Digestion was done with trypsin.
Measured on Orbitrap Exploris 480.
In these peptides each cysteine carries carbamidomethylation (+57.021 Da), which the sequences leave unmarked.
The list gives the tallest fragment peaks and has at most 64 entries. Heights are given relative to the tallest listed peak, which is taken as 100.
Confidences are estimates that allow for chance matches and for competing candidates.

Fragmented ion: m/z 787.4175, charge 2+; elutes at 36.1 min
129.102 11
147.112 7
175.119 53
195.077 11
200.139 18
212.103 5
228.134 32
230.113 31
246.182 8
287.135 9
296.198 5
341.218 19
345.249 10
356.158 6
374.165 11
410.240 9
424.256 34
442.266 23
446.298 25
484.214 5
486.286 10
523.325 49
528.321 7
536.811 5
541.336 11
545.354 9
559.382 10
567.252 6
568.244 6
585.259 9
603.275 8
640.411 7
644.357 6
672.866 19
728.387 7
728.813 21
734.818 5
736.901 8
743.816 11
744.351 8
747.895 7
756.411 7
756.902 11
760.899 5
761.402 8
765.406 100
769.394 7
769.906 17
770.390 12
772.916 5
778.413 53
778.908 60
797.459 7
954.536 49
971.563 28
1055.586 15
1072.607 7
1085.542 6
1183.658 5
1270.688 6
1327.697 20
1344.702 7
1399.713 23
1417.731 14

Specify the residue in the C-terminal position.
Arginine, i.e. R.

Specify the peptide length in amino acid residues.
Number of residues: 14.

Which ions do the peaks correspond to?
778.908 parent-NH3 2+, 778.413 parent-H2O 2+, 175.119 y1, 954.536 y8-NH3, 230.113 b2, 971.563 y8, 1399.713 b13, 1327.697 y12-NH3, 672.866 y12 2+, 1055.586 y9-NH3, 374.165 b4, 486.286 y8 2+, 585.259 b6-H2O, 287.135 b3, 545.354 y4, 736.901 y13 2+, 603.275 b6, 1344.702 y12, 728.387 y13-NH3 2+, 1072.607 y9, 528.321 y4-NH3, 356.158 b4-H2O, 644.357 y11 2+, 1270.688 y11-NH3, 484.214 b5-H2O, 1183.658 y10-NH3, 212.103 b2-H2O, 536.811 y9 2+

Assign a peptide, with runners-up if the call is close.
TQGSQTPLSETLRR
Conf.: firm

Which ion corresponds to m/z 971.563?
mz=971.563; ion=y8; description=the last 8 residues (PLSETLRR), charge 1+